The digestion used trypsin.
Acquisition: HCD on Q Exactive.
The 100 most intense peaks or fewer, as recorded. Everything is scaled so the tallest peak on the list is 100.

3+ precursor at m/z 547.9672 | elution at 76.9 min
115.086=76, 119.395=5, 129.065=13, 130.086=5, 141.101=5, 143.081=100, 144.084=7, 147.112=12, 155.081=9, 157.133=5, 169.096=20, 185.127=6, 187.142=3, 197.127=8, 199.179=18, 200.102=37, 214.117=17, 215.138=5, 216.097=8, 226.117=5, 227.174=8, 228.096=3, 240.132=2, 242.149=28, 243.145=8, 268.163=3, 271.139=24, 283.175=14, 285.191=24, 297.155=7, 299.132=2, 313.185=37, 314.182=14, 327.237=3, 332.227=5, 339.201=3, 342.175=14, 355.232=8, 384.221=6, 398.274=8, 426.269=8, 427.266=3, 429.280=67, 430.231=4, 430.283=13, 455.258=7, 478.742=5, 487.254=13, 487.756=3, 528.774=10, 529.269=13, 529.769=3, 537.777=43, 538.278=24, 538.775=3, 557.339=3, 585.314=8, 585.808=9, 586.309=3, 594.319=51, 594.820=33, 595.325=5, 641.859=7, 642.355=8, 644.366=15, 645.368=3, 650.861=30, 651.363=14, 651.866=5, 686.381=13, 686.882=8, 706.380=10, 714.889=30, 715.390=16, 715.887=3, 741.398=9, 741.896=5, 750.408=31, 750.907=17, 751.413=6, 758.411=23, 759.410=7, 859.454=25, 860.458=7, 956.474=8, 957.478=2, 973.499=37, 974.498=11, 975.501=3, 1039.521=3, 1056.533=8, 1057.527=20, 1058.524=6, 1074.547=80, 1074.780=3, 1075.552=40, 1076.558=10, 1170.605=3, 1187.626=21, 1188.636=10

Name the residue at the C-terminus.
Lysine (K).

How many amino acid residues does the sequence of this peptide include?
It has 16 residues.

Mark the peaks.
y1 +K (147.112); y2 +K[Carbamidomethyl] (332.227); y3 +P (429.280); y4 +Q (557.339); y5 +S (644.366); y6 +N (758.411); y7 +T (859.454); y7^2 (430.231); y8 +N (973.499); y8^2 (487.254); y9 +T (1074.547); y9^2 (537.777); y10 +I (1187.626); y10^2 (594.319); y11^2 +L (650.861); y12^2 +A (686.381); y13^2 +G (714.889); y14^2 +A (750.408); b2 +AA (143.081); b3 +A (214.117); b4 +G (271.139); b5 +A (342.175); b6 +L (455.258); y1-NH3 (130.086); y8-NH3 (956.474); y8-NH3^2 (478.742); y9-H2O (1056.533); y9-NH3 (1057.527); y9-H2O^2 (528.774); y9-NH3^2 (529.269); y10-NH3 (1170.605); y10-H2O^2 (585.314); y10-NH3^2 (585.808); y11-H2O^2 (641.859); y13-NH3^2 (706.380); a2 (115.086); a4 (243.145); a5 (314.182); a6 (427.266); internal-AG (129.065); internal-AL-CO (157.133); internal-AL (185.127); internal-IT-CO (187.142); internal-IT-H2O (197.127); internal-LI-CO (199.179); internal-AAG (200.102); internal-IT (215.138); internal-TN (216.097); internal-QP (226.117); internal-LI (227.174); internal-GAL (242.149); internal-PK[Carbamidomethyl] (283.175); internal-AGAL (313.185); internal-GALI (355.232); b2 iso1 (144.084); y3 iso1 (430.283); y8^2 iso1 (487.756); y9-NH3^2 iso1 (529.769); y9^2 iso1 (538.278); y9^2 iso2 (538.775); y10-NH3^2 iso1 (586.309); y10^2 iso1 (594.820); y10^2 iso2 (595.325); y11-H2O^2 iso1 (642.355); y5 iso1 (645.368); y11^2 iso1 (651.363); y11^2 iso2 (651.866); y12^2 iso1 (686.882); y13^2 iso1 (715.390); y13^2 iso2 (715.887); y14^2 iso1 (750.907); y14^2 iso2 (751.413); y6 iso1 (759.410); y7 iso1 (860.458); y8-NH3 iso1 (957.478); y8 iso1 (974.498); y8 iso2 (975.501); y9-NH3 iso1 (1058.524); y9 iso1 (1075.552); y9 iso2 (1076.558); y10 iso1 (1188.636)

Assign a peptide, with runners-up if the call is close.
- AAAGALITNTNSQPK[Carbamidomethyl]K (confidence 0.90)